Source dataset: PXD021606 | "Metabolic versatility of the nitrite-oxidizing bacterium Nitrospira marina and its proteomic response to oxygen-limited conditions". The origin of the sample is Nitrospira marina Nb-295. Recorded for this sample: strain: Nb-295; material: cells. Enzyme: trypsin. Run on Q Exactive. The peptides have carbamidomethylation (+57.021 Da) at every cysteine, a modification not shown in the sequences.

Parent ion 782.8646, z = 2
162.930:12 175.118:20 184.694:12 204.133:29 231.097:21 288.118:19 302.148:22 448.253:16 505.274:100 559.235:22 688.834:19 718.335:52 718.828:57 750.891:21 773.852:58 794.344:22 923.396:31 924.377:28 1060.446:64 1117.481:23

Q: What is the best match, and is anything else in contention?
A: EYRDMVEHGPFGK
Certainty: 99%

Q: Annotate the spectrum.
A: {"y5": 505.274, "b8": 1060.446, "precursor-H2O^2+": 773.852, "y12^2+": 718.335, "b7": 923.396, "y2": 204.133, "b6": 794.344, "b9^2+": 559.235, "int GPF": 302.148, "y4": 448.253}

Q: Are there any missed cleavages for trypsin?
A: 1 found, after R3.

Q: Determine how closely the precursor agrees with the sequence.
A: The calculated m/z equals 782.8643; accordingly, the error equals +0.4 ppm.

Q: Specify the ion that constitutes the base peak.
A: m/z 505.274, ion y5, the last 5 residues (GPFGK), charge 1+.

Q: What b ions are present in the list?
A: b6, b7, b8 and b9.